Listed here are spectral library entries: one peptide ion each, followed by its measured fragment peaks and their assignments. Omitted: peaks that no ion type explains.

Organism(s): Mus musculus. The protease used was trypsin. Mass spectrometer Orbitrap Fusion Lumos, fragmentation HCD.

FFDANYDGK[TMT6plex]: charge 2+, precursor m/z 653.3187
-----
(1011.494,19) [y_7];
(994.467,5) [y_7-NH3];
(993.483,2) [y_7-H2O];
(896.467,15) [y_6];
(879.440,4) [y_6-NH3];
(825.430,27) [y_5];
(808.403,9) [y_5-NH3];
(711.388,41) [y_4];
(693.377,2) [y_4-H2O];
(548.324,64) [y_3];
(530.314,4) [y_3-H2O];
(481.209,2) [b_4];
(448.183,2) [int FDAN];
(433.297,88) [y_2];
(410.171,25) [b_3];
(392.161,3) [b_3-H2O];
(376.276,15) [y_1];
(334.140,5) [int FDA];
(301.114,4) [int DAN];
(295.144,11) [b_2];
(278.114,2) [int NY];
(267.149,45) [a_2];
(263.103,11) [int FD];
(250.119,3) [int NY-CO];
(235.108,4) [int FD-CO];
(230.170,23) [cleaved tag];
(187.071,5) [int DA];
(186.087,3) [int AN];
(159.076,6) [int DA-CO];
(136.076,5) [immonium Y];
(120.081,100) [immonium F]
-----
Posterior probability: 99%

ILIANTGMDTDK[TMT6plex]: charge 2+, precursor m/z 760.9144
-----
(1294.650,9) [y_10];
(1181.565,35) [y_9];
(1164.537,12) [y_9-NH3];
(1163.557,7) [y_9-H2O];
(1110.528,31) [y_8];
(1093.501,11) [y_8-NH3];
(1092.518,6) [y_8-H2O];
(996.486,39) [y_7];
(978.474,6) [y_7-H2O];
(895.438,70) [y_6];
(838.417,28) [y_5];
(707.377,53) [y_4];
(689.365,8) [y_4-H2O];
(592.350,56) [y_3];
(491.303,23) [y_2];
(376.276,100) [y_1];
(340.260,14) [b_3];
(299.171,9) [int IAN];
(287.135,7) [int ANT];
(269.125,7) [int ANT-H2O];
(230.170,59) [cleaved tag];
(227.175,78) [b_2];
(216.098,10) [int NT];
(199.180,72) [a_2];
(185.128,7) [int IA]
-----
Posterior probability: 99%

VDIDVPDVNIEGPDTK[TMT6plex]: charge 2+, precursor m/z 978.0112
-----
(1413.743,29) [y_11];
(1202.662,17) [y_9 M+1];
(1201.663,11) [y_9];
(1102.594,16) [y_8];
(988.553,15) [y_7];
(875.468,63) [y_6];
(857.457,27) [y_6-H2O];
(746.425,100) [y_5];
(689.404,41) [y_4];
(539.282,9) [int PDVNI];
(477.324,89) [y_2];
(443.214,41) [b_4];
(426.199,43) [int PDVN];
(425.204,9) [b_4-H2O];
(376.276,50) [y_1];
(344.146,36) [int DID];
(329.146,6) [int DVN];
(328.187,16) [b_3];
(312.156,35) [int DVP];
(230.170,55) [cleaved tag];
(229.118,28) [int DI];
(228.134,5) [int NI];
(215.103,61) [b_2];
(213.087,48) [int PD];
(201.123,22) [int DI-CO];
(187.108,45) [a_2];
(185.092,5) [int PD-CO]
-----
Posterior probability: 99%